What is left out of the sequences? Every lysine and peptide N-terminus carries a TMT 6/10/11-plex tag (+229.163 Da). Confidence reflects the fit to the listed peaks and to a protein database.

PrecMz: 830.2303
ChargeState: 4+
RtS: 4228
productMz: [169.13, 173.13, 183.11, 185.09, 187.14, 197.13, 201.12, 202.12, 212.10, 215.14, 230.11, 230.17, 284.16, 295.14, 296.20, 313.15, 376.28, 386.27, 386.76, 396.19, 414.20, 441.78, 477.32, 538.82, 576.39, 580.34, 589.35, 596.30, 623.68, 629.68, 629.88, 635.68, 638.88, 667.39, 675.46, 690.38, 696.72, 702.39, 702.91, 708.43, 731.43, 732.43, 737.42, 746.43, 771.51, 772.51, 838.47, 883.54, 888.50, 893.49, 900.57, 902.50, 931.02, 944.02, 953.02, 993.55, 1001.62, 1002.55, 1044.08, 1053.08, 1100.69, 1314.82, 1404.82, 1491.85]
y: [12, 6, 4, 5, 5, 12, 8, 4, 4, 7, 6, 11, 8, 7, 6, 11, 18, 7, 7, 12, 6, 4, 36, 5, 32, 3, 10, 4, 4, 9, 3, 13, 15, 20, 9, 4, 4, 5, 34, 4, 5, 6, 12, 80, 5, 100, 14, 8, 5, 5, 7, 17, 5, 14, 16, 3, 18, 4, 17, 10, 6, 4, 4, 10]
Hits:
1. RPGPAPGLTTVGASPSQTVTLVTQPVVTK	0.99
Calculated monoisotopic mass: 3316.9124 Da
Explained intensity: 88%
Backbone bonds with an ion: 21 of 28
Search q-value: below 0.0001
From protein: Dystrophin (DMD, A0A9L0RJK9)
Protein positions: 2559-2587
Taxon: Equus caballus
Stretches of unproven order: P2-A5, P6-T9, P15-S16
Marked peaks: y_1 (376.28), y_2 (477.32), y_3 (576.39), y_4 (675.46), y_5 (772.51), y_5^2 (386.76), y_6 (900.57), y_7 (1001.62), y_8 (1100.69), y_10 (1314.82), b_1 (386.27), b_5 (708.43), b_9^2 (538.82), b_10^2 (589.35), b_11^2 (638.88), b_12^2 (667.39), b_13 (1404.82), b_13^2 (702.91), b_14 (1491.85), b_14^2 (746.43), b_16^2 (838.47), b_17^2 (902.50), b_18^2 (953.02), b_19^2 (1002.55), b_20^2 (1053.08), y_6-NH3 (883.54), y_6-H2O^2 (441.78), b_10-H2O^2 (580.34), b_11-H2O^2 (629.88), b_14-H2O^2 (737.42), b_17-H2O^2 (893.49), b_18-H2O^2 (944.02), b_19-H2O^2 (993.55), b_20-H2O^2 (1044.08), PV-CO internal (169.13), TV-CO internal (173.13), TV-H2O internal (183.11), SP internal (185.09), LT-CO internal (187.14), PV internal (197.13), TV internal (201.12), QT-CO internal (202.12), QT-H2O internal (212.10), LT internal (215.14), QT internal (230.11), PSQ-H2O internal (295.14), PVV internal (296.20), PSQ internal (313.15), PSQT internal (414.20), intact tag (230.17)

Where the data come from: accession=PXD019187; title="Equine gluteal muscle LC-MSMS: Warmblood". Material from Equus caballus was analysed. Snap-frozen gluteal muscle in RIPA buffer; FASP trypsin digest; C18 desalting; TMT10 labelling, pooled; OFFGEL fractionation into 12 fractions; EASY-nLC 1200 C18 nano-LC; Q Exactive HF-X, top 20 HCD. Sample details: strain: Warmblood; material: gluteus medius muscle; mixed groups: myofibrillar myopathy and control horses in one TMT10 set; extract: RIPA buffer protein extract, tryptic peptides. The proteins were cleaved with trypsin.